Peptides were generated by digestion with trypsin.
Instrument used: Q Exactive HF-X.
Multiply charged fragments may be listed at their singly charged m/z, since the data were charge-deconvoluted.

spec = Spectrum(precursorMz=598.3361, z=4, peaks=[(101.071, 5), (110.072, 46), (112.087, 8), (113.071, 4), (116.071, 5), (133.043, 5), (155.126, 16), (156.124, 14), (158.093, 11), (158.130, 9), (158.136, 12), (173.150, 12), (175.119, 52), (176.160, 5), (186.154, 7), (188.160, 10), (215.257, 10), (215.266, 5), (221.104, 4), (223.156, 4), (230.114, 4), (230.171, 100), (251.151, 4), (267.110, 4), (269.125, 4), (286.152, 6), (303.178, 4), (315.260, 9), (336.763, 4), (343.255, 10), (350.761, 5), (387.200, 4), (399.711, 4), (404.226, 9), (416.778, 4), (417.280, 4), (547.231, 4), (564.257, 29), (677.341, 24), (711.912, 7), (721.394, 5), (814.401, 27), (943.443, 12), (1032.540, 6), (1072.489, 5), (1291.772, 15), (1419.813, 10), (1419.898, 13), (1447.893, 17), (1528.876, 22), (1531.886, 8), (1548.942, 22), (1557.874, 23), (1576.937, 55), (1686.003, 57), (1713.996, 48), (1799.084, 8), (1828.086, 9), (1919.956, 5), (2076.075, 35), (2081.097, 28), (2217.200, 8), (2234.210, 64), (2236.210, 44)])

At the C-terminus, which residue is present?
Residue: arginine (R).

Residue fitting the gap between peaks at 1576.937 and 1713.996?
gap=137.059; residue=histidine (H); residue mass=137.059

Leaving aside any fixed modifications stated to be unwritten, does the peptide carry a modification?
Yes. On the peptide: a TMT 6/10/11-plex tag on the N-terminus, a TMT 6/10/11-plex tag on K2, carbamidomethylation on C3, a TMT 6/10/11-plex tag on K5 and carbamidomethylation on C10.

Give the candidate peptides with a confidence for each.
[+229.1629]-LK[+229.1629]C[+57.0215]TK[+229.1629]EEHLC[+57.0215]TQR
Conf.: very high

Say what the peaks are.
immonium Q at 101.071 | immonium H at 110.072 | immonium R-NH3 at 112.087 | immonium C(cam) at 133.043 | y1-NH3 at 158.093 | y1 at 175.119 | whole tag at 230.171 | y2-NH3 at 286.152 | y2 at 303.178 | a1 at 315.260 | b1 at 343.255 | b2++ at 350.761 | y3-NH3 at 387.200 | y3 at 404.226 | y4-NH3 at 547.231 | y4 at 564.257 | y5 at 677.341 | y6 at 814.401 | y7 at 943.443 | y8 at 1072.489 | a6 at 1419.898 | b6 at 1447.893 | a7 at 1548.942 | b7 at 1576.937 | a8 at 1686.003 | b8 at 1713.996